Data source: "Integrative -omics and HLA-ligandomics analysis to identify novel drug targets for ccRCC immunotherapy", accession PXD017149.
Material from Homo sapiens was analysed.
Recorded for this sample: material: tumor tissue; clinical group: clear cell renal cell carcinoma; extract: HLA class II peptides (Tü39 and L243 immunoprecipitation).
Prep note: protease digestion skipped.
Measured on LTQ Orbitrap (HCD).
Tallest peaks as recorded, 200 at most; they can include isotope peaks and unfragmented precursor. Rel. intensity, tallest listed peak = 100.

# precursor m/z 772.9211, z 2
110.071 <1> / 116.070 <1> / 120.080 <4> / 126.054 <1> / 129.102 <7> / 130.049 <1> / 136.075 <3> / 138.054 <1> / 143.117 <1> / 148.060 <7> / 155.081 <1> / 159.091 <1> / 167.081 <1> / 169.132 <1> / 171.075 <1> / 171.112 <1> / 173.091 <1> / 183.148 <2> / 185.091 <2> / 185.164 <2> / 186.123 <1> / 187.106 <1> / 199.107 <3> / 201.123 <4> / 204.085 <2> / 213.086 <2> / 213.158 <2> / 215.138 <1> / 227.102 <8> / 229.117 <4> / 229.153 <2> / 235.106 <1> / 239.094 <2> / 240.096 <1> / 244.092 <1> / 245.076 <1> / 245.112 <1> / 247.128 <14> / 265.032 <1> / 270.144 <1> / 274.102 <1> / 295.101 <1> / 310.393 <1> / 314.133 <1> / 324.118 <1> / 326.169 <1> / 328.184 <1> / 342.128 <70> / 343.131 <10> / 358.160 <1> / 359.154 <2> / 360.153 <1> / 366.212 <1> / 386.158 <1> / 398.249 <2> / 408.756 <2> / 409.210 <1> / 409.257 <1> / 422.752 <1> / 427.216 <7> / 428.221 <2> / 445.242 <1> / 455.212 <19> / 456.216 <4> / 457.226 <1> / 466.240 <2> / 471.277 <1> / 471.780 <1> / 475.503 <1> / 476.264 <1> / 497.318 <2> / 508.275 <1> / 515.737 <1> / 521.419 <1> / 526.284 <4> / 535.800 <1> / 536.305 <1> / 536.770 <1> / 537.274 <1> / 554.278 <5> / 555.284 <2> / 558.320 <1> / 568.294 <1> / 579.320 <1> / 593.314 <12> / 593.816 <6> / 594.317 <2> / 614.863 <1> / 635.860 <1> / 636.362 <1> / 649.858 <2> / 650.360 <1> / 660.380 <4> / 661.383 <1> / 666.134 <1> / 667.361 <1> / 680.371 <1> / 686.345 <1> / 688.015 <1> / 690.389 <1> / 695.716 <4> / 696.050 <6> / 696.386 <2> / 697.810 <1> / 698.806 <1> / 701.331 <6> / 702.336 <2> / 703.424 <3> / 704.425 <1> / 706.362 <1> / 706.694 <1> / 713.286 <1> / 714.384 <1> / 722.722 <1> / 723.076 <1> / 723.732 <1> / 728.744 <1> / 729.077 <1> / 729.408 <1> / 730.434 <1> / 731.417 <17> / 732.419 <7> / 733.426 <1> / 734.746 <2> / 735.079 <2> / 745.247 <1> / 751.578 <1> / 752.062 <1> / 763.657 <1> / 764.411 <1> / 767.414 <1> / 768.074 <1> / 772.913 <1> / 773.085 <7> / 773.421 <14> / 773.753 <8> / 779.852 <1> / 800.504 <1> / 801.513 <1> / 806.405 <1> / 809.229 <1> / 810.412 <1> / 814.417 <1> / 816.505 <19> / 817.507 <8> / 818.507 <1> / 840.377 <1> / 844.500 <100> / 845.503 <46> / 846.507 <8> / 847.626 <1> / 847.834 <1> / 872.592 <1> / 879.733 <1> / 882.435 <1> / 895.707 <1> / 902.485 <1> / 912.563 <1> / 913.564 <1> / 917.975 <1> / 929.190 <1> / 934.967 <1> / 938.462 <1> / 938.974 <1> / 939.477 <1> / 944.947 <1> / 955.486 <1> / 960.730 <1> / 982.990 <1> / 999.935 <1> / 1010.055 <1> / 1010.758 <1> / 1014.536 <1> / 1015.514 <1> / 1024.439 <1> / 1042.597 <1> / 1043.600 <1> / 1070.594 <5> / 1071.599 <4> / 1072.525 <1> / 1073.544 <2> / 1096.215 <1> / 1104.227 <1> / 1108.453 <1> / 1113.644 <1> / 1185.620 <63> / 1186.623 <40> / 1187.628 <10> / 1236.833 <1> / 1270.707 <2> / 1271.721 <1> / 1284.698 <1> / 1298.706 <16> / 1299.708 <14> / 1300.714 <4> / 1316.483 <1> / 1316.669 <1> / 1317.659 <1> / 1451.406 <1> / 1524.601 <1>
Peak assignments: 148.060 -> y1 | 247.128 -> y2 | 701.331 -> y6 | 814.417 -> y7 | 171.112 -> b2 | 398.249 -> b4 | 497.318 -> b5 | 660.380 -> b6 | 731.417 -> b7 | 366.212 -> b7++ | 844.500 -> b8 | 422.752 -> b8++ | 471.277 -> b9++ | 1070.594 -> b10 | 535.800 -> b10++ | 1185.620 -> b11 | 593.314 -> b11++ | 1298.706 -> b12 | 649.858 -> b12++ | 130.049 -> y1-H2O | 229.117 -> y2-H2O | 457.226 -> y4-H2O | 714.384 -> b7-NH3 | 690.389 -> b13-H2O++ | 143.117 -> a2 | 703.424 -> a7 | 816.505 -> a8 | 1042.597 -> a10 | 1270.707 -> a12 | 772.913 -> precursor++ | 185.164 -> int LV-CO | 199.107 -> int PE-CO | 213.158 -> int LV | 227.102 -> int PE | 235.106 -> int YA | 245.076 -> int ED | 324.118 -> int PED-H2O | 328.184 -> int DLV | 342.128 -> int PED | 358.160 -> int EDL | 445.242 -> int YALP | 455.212 -> int LPED | 554.278 -> int PEDLV | 136.075 -> imm(Y) | 343.131 -> int PED isotope | 456.216 -> int LPED isotope | 471.780 -> b9++ isotope | 536.305 -> b10++ isotope | 555.284 -> int PEDLV isotope | 593.816 -> b11++ isotope | 594.317 -> b11++ 2nd isotope | 650.360 -> b12++ isotope | 661.383 -> b6 isotope | 702.336 -> y6 isotope | 704.425 -> a7 isotope | 732.419 -> b7 isotope | 733.426 -> b7 2nd isotope | 817.507 -> a8 isotope | 818.507 -> a8 2nd isotope | 845.503 -> b8 isotope | 846.507 -> b8 2nd isotope | 1043.600 -> a10 isotope | 1071.599 -> b10 isotope | 1186.623 -> b11 isotope | 1187.628 -> b11 2nd isotope | 1271.721 -> a12 isotope | 1299.708 -> b12 isotope | 1300.714 -> b12 2nd isotope
Best candidate: IGARVYALPEDLVE (near certain)
Mods: none | Molecular formula: C70H113N17O22 | Monoisotopic mass: 1543.8246 Da | Matched intensity: 75% | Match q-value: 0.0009 | Observed mass: 1543.828 Da | Order not fixed by the main ion series: I1-G2, A3-R4